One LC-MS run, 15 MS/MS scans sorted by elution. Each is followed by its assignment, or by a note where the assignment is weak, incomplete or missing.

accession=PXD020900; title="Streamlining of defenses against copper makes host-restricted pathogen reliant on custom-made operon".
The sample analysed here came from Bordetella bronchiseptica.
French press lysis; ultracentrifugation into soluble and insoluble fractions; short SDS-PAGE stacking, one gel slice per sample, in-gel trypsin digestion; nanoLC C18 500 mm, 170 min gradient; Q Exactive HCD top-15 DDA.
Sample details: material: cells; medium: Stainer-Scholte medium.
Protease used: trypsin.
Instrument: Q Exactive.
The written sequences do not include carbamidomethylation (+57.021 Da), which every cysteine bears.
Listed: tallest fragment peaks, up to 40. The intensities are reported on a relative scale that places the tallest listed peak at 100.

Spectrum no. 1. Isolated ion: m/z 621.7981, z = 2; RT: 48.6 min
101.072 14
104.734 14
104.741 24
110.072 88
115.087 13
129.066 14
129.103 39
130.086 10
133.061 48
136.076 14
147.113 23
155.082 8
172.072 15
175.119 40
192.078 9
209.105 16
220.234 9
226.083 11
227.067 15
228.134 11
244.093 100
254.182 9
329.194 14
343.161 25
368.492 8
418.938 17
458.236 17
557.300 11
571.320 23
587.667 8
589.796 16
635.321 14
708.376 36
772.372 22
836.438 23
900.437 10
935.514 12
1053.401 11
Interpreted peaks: 175.119 (y1) | 635.321 (y5) | 772.372 (y6) | 900.437 (y7) | 244.093 (b2) | 343.161 (b3) | 329.194 (y3-CH4SO) | 458.236 (y4-CH4SO) | 571.320 (y5-CH4SO) | 708.376 (y6-CH4SO) | 836.438 (y7-CH4SO) | 226.083 (b2-H2O) | 227.067 (b2-NH3) | 589.796 (prec-CH4SO++) | 101.072 (Q immonium) | 110.072 (H immonium)
Rank 1: DQVQHLEM[+15.9949]AR
Confidence in the match: firm
Molecular formula: C50H83N17O18S | Explained intensity: 58% | Backbone bonds with an ion: 5 of 9 | From protein: Tryptophan--tRNA ligase (trpS, Q7WGI7) | Species: Bordetella bronchiseptica | Order taken from the database: D1-Q2, L6-A9

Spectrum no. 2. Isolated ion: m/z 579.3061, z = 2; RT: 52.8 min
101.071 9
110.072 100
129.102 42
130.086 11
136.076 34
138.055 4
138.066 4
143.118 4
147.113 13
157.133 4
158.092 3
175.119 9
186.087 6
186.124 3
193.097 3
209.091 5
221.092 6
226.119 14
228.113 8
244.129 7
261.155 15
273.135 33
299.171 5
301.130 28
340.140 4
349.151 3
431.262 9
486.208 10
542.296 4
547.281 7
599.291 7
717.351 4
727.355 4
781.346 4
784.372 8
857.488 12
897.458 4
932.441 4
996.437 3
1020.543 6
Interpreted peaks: 147.113 (y1) | 261.155 (y2) | 431.262 (y4) | 857.488 (y8) | 1020.543 (y9) | 301.130 (b2) | 486.208 (b4) | 599.291 (b5) | 727.355 (b6) | 784.372 (b7) | 897.458 (b8) | 129.102 (y1-H2O) | 130.086 (y1-NH3) | 244.129 (y2-NH3) | 542.296 (y5-NH3) | 340.140 (b3-H2O) | 273.135 (a2) | 158.092 (GQ-CO internal) | 186.087 (GQ internal) | 193.097 (YG-CO internal) | 221.092 (YG internal) | 299.171 (GQL internal) | 349.151 (YGQ internal) | 101.071 (Q immonium) | 110.072 (H immonium) | 136.076 (Y immonium)
Rank 1: HYGQLQGLNK
Confidence in the match: firm
Molecular formula: C51H80N16O15 | Explained intensity: 84% | Backbone bonds with an ion: 8 of 9 | From protein: 2,3-bisphosphoglycerate-dependent phosphoglycerate mutase (gpmA, Q7WQN2) | Species: Bordetella bronchiseptica | Order taken from the database: G3-Q4

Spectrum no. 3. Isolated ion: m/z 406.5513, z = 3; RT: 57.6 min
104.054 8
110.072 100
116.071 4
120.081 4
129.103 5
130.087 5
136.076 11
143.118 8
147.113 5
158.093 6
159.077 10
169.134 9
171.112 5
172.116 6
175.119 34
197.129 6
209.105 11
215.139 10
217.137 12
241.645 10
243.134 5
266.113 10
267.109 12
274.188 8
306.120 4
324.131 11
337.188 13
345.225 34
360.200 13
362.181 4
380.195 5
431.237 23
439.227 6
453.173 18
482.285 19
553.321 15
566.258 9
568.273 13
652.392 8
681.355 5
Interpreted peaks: 175.119 (y1) | 274.188 (y2) | 345.225 (y3) | 482.285 (y4) | 241.645 (y4++) | 553.321 (y5) | 652.392 (y6) | 324.131 (b3) | 453.173 (b4) | 566.258 (b5) | 158.093 (y1-NH3) | 306.120 (b3-H2O) | 159.077 (a2) | 143.118 (VA-CO internal) | 171.112 (VA internal) | 209.105 (AH internal) | 215.139 (EI-CO internal) | 243.134 (EI internal) | 267.109 (HE internal) | 362.181 (HEI-H2O internal) | 380.195 (HEI internal) | 110.072 (H immonium)
Rank 1: DAHEIVAHAVR
Confidence in the match: firm
Molecular formula: C52H84N18O16 | Explained intensity: 68% | Backbone bonds with an ion: 8 of 10 | From protein: Argininosuccinate lyase (argH, Q7WJI7) | Species: Bordetella bronchiseptica | Order taken from the database: D1-H3

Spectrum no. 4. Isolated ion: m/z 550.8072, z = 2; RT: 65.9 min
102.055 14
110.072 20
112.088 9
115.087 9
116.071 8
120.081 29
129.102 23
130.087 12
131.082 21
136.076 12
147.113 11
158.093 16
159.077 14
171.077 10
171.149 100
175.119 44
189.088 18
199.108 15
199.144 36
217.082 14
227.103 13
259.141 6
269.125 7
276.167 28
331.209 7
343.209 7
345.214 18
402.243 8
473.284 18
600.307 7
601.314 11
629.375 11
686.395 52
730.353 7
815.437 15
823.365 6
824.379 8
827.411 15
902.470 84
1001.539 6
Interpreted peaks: 175.119 (y1) | 331.209 (y3) | 402.243 (y4) | 473.284 (y5) | 629.375 (y7) | 686.395 (y8) | 815.437 (y9) | 902.470 (y10) | 1001.539 (y11) | 199.144 (b2) | 158.093 (y1-NH3) | 171.149 (a2) | 189.088 (SE-CO internal) | 217.082 (SE internal) | 102.055 (E immonium) | 112.088 (R-NH3 immonium)
Rank 1: VVSEGGVAAGVR
Confidence in the match: firm
Molecular formula: C46H81N15O16 | Explained intensity: 59% | Backbone bonds with an ion: 9 of 11 | From protein: Alanine--tRNA ligase (alaS, Q7WHL6) | Species: Bordetella bronchiseptica | Order taken from the database: G6-V7, G10-V11

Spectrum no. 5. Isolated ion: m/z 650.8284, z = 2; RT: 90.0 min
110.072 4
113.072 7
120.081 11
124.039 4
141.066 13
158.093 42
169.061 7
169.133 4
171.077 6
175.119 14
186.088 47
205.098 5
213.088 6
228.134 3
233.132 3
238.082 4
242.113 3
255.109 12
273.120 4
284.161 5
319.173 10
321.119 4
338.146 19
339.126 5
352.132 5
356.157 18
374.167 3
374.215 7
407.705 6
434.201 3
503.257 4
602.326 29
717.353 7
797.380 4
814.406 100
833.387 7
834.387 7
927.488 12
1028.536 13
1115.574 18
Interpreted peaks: 175.119 (y1) | 374.215 (y3) | 503.257 (y4) | 602.326 (y5) | 717.353 (y6) | 814.406 (y7) | 407.705 (y7++) | 927.488 (y8) | 1028.536 (y9) | 1115.574 (y10) | 186.088 (b2) | 273.120 (b3) | 374.167 (b4) | 797.380 (y7-NH3) | 169.061 (b2-NH3) | 255.109 (b3-H2O) | 356.157 (b4-H2O) | 158.093 (a2) | 213.088 (PD internal)
Rank 1: NASTLPDVEQAR
Confidence in the match: firm
Molecular formula: C53H89N17O21 | Explained intensity: 73% | Backbone bonds with an ion: 9 of 11 | From protein: Protein-L-isoaspartate O-methyltransferase (L490_4284, A0ABR4RJD0) | Species: Bordetella bronchiseptica | Order taken from the database: N1-A2, Q10-A11

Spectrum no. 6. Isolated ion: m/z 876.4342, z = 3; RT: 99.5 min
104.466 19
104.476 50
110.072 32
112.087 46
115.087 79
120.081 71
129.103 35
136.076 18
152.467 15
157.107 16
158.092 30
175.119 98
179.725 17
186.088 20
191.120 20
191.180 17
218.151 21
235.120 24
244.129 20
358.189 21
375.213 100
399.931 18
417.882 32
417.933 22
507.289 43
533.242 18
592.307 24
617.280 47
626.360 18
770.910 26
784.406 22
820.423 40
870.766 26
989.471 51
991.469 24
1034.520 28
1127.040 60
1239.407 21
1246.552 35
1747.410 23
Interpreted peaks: 175.119 (y1) | 617.280 (y5) | 989.471 (y8) | 1246.552 (y11) | 1127.040 (y21++) | 375.213 (b3) | 507.289 (b9++) | 784.406 (b15++) | 1034.520 (b20++) | 157.107 (y1-H2O) | 158.092 (y1-NH3) | 991.469 (y18-H2O++) | 358.189 (b3-NH3) | 191.120 (a2) | 870.766 (prec-NH3+++) | 186.088 (GQ internal) | 112.087 (R-NH3 immonium) | 120.081 (F immonium)
Rank 1: FARPVGQTRPAAEGEAPQFGPCQR
Confidence in the match: good
Molecular formula: C113H175N37O34S | Explained intensity: 56% | Backbone bonds with an ion: 8 of 23 | From protein: fumarylacetoacetase (fahA, A0ABR4RMW5) | Species: Bordetella bronchiseptica | Order taken from the database: F1-R3, P4-R9, P10-E13, G14-E15, P17-F19, P21-Q23

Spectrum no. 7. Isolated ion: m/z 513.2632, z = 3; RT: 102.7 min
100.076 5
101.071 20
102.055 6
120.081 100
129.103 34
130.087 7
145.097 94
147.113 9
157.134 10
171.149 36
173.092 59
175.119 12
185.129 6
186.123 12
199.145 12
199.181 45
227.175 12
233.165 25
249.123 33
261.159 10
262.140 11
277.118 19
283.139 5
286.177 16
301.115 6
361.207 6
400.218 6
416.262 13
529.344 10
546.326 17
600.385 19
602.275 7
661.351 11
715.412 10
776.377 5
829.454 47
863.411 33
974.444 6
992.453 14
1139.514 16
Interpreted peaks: 147.113 (y1) | 262.140 (y2) | 361.207 (y3) | 661.351 (y6) | 776.377 (y7) | 863.411 (y8) | 1139.514 (y10) | 173.092 (b2) | 286.177 (b3) | 546.326 (b5) | 992.453 (b9) | 129.103 (y1-H2O) | 130.087 (y1-NH3) | 974.444 (b9-H2O) | 145.097 (a2) | 157.134 (AI-CO internal) | 185.129 (AI internal) | 186.123 (GK internal) | 199.181 (II-CO internal) | 227.175 (II internal) | 233.165 (IF-CO internal) | 249.123 (FE-CO internal) | 261.159 (IF internal) | 277.118 (FE internal) | 400.218 (DGKV internal) | 102.055 (E immonium) | 120.081 (F immonium)
Rank 1: TAIIFESDDGKVDK
Confidence in the match: firm
Molecular formula: C67H108N16O25 | Explained intensity: 75% | Backbone bonds with an ion: 11 of 13 | From protein: Acetyl-coenzyme A synthetase (acsA, A0A0H3M171) | Species: Bordetella bronchiseptica | Order taken from the database: T1-A2, G10-K11

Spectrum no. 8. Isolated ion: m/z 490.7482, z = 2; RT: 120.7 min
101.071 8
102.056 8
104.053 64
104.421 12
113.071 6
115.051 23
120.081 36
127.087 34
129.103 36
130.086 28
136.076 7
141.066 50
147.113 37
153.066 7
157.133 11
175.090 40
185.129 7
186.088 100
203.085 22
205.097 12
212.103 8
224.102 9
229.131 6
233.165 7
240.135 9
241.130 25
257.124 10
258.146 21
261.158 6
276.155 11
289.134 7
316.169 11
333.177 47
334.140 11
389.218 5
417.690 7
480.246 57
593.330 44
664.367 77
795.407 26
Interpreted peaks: 147.113 (y1) | 276.155 (y2) | 333.177 (y3) | 480.246 (y4) | 593.330 (y5) | 664.367 (y6) | 795.407 (y7) | 115.051 (b2) | 186.088 (b3) | 129.103 (y1-H2O) | 130.086 (y1-NH3) | 258.146 (y2-H2O) | 157.133 (AL-CO internal) | 175.090 (AM-CO internal) | 185.129 (AL internal) | 203.085 (AM internal) | 205.097 (FG internal) | 233.165 (LF-CO internal) | 261.158 (LF internal) | 316.169 (MAL internal) | 334.140 (FGE internal) | 389.218 (ALFG internal) | 102.056 (E immonium) | 104.053 (M immonium) | 120.081 (F immonium)
Rank 1: GGAMALFGEK
Confidence in the match: firm
Molecular formula: C43H69N11O13S | Explained intensity: 79% | Backbone bonds with an ion: 8 of 9 | From protein: Alanine--tRNA ligase (alaS, Q7WHL6) | Species: Bordetella bronchiseptica | Order taken from the database: none

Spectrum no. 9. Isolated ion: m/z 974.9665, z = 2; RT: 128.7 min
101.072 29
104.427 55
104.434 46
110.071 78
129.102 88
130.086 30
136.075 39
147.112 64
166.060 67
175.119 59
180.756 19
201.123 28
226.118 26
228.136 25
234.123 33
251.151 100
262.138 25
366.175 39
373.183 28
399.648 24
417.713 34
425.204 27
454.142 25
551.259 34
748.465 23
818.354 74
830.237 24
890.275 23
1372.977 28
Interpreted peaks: 147.112 (y1) | 262.138 (y2) | 425.204 (y3) | 251.151 (b2) | 366.175 (b3) | 551.259 (b5) | 129.102 (y1-H2O) | 130.086 (y1-NH3) | 101.072 (Q immonium) | 110.071 (H immonium) | 136.075 (Y immonium)
Rank 1: LHDNAVM[+15.9949]GQGPLQFYDK
Confidence in the match: good
Molecular formula: C86H129N23O27S | Explained intensity: 46% | Backbone bonds with an ion: 6 of 16 | From protein: 2,3,4,5-tetrahydropyridine-2,6-dicarboxylate N-succinyltransferase (dapD, P0A4U9) | Species: Bordetella bronchiseptica | Order taken from the database: L1-H2, N4-A5, V6-F14

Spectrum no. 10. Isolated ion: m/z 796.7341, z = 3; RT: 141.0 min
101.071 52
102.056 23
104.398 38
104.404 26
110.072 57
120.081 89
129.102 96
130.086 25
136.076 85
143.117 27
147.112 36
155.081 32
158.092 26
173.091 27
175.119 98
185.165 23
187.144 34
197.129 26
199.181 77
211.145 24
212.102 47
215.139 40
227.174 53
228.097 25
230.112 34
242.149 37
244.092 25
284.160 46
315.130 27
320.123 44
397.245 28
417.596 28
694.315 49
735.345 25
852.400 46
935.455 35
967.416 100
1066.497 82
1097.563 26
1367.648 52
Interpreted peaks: 175.119 (y1) | 1097.563 (y10) | 694.315 (b6) | 935.455 (b8) | 158.092 (y1-NH3) | 101.071 (Q immonium) | 102.056 (E immonium) | 136.076 (Y immonium)
Rank 1: RGSTYELQVADADGQNPQVALR
Confidence in the match: tentative

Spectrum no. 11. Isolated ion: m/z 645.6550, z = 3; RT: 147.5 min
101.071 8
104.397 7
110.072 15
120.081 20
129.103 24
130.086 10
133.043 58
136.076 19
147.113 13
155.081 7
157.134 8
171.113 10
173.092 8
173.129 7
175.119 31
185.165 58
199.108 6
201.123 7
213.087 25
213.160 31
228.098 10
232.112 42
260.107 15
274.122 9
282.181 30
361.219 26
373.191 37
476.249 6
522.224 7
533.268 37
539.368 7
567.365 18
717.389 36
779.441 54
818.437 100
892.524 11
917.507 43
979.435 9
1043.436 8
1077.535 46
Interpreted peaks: 147.113 (y1) | 1043.436 (y9) | 522.224 (y9++) | 567.365 (b5) | 779.441 (b7) | 892.524 (b8) | 129.103 (y1-H2O) | 130.086 (y1-NH3) | 979.435 (y9-CH4SO) | 120.081 (b2-NH3++) | 539.368 (a5) | 136.076 (Y immonium)
Rank 1: RVPTLPDLPTM[+15.9949]DESGYK
Confidence in the match: good
Molecular formula: C84H135N21O29S | Explained intensity: 22% | Backbone bonds with an ion: 4 of 16 | From protein: Tripartite tricarboxylate transporter family receptor (L490_3794, A0ABR4RB56) | Species: Bordetella bronchiseptica | Order taken from the database: R1-L5, P6-D7, P9-Y16

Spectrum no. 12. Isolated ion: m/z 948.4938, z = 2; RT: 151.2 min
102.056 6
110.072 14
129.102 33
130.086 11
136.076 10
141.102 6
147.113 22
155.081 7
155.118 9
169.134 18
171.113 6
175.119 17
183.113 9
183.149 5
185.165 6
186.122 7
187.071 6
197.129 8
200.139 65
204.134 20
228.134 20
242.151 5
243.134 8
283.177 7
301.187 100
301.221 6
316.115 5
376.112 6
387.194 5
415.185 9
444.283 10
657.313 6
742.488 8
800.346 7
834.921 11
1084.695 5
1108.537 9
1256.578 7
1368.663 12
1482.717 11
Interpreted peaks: 147.113 (y1) | 204.134 (y2) | 301.187 (y3) | 834.921 (y15++) | 228.134 (b2) | 1482.717 (b13) | 129.102 (y1-H2O) | 130.086 (y1-NH3) | 186.122 (y2-H2O) | 283.177 (y3-H2O) | 200.139 (a2) | 155.081 (PG internal) | 169.134 (PV-CO internal) | 197.129 (PV internal) | 243.134 (IE internal) | 102.056 (E immonium) | 110.072 (H immonium)
Rank 1: NIPVGTTIHCIEM[+15.9949]IPGK
Confidence in the match: good
Molecular formula: C82H138N22O25S2 | Explained intensity: 68% | Backbone bonds with an ion: 5 of 16 | From protein: Large ribosomal subunit protein uL2 (rplB, Q7WRC2) | Species: Bordetella bronchiseptica | Order taken from the database: N1-I2, P3-M13

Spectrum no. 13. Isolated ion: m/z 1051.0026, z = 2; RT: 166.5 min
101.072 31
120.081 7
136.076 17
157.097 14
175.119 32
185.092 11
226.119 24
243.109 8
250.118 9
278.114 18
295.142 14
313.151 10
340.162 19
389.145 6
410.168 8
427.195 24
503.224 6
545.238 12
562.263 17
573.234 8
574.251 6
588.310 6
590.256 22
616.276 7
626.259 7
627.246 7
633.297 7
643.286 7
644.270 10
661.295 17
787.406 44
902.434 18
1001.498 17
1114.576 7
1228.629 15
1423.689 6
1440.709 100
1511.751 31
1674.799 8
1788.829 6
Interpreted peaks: 175.119 (y1) | 588.310 (y5) | 787.406 (y7) | 902.434 (y8) | 1001.498 (y9) | 1114.576 (y10) | 1228.629 (y11) | 1440.709 (y13) | 1511.751 (y14) | 1674.799 (y15) | 185.092 (b2) | 313.151 (b3) | 427.195 (b4) | 590.256 (b5) | 661.295 (b6) | 1423.689 (y13-NH3) | 295.142 (b3-H2O) | 410.168 (b4-NH3) | 573.234 (b5-NH3) | 643.286 (b6-H2O) | 644.270 (b6-NH3) | 157.097 (a2) | 562.263 (a5) | 633.297 (a6) | 226.119 (PQ internal) | 243.109 (QN internal) | 250.118 (NY-CO internal) | 278.114 (NY internal) | 340.162 (PQN internal) | 503.224 (PQNY internal) | 101.072 (Q immonium) | 136.076 (Y immonium)
Rank 1: SPQNYAPDNLVDAQNALDR
Confidence in the match: firm
Molecular formula: C88H137N27O33 | Explained intensity: 91% | Backbone bonds with an ion: 12 of 18 | From protein: Cysteine--tRNA ligase (cysS, Q7WLL0) | Species: Bordetella bronchiseptica | Order taken from the database: S1-P2, P7-D8, A13-Q14, N15-D18

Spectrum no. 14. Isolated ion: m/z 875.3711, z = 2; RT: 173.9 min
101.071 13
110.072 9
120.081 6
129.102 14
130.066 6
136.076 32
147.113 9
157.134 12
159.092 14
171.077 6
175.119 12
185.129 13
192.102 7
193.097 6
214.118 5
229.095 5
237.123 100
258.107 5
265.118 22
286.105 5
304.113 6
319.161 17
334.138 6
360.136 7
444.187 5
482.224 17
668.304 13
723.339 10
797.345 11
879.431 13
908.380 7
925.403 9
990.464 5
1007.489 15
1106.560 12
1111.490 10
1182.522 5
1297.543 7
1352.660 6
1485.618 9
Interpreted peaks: 147.113 (y1) | 319.161 (y3) | 482.224 (y4) | 668.304 (y5) | 797.345 (y6) | 925.403 (y7) | 1111.490 (y8) | 1182.522 (y9) | 1297.543 (y10) | 1485.618 (y12) | 265.118 (b2) | 129.102 (y1-H2O) | 908.380 (y7-NH3) | 334.138 (b3-H2O) | 237.123 (a2) | 258.107 (QE internal) | 286.105 (STD-H2O internal) | 304.113 (STD internal) | 444.187 (WQE internal) | 101.071 (Q immonium) | 136.076 (Y immonium) | 159.092 (W immonium)
Rank 1: TYSTDAWQEWYGDK
Confidence in the match: firm
Molecular formula: C80H104N18O27 | Explained intensity: 68% | Backbone bonds with an ion: 10 of 13 | From protein: Leucine--tRNA ligase (leuS, Q7WH33) | Species: Bordetella bronchiseptica | Order taken from the database: T1-Y2, S3-T4, G12-D13

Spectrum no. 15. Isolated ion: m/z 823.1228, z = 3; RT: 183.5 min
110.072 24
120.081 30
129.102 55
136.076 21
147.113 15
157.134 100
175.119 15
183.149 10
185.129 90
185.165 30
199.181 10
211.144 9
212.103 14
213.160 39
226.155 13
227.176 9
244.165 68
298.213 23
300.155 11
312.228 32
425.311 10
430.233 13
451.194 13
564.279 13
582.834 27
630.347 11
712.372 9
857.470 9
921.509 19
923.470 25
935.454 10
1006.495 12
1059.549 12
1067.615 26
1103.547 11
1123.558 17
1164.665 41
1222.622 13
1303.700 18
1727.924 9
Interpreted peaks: 147.113 (y1) | 244.165 (y2) | 430.233 (y4) | 630.347 (y6) | 857.470 (y8) | 1067.615 (y10) | 1164.665 (y11) | 582.834 (y11++) | 1727.924 (y16) | 185.129 (b2) | 298.213 (b3) | 1303.700 (b13) | 129.102 (y1-H2O) | 226.155 (y2-H2O) | 921.509 (b10-NH3) | 157.134 (a2) | 183.149 (LP-CO internal) | 199.181 (LL-CO internal) | 211.144 (LP internal) | 227.176 (LL internal) | 300.155 (LAD internal) | 451.194 (PTHD internal) | 564.279 (PTHDL internal) | 110.072 (H immonium)
Rank 1: ALLADAGKPTHDLPPINLSIGEPK
Confidence in the match: good
Molecular formula: C111H183N29O34 | Explained intensity: 68% | Backbone bonds with an ion: 10 of 23 | From protein: Succinyldiaminopimelate transaminase (dapC, A0ABR4RCL4) | Species: Bordetella bronchiseptica | Order taken from the database: A1-L2, A4-K8, P9-L13, P15-I16, N17-L18, S19-I20, G21-E22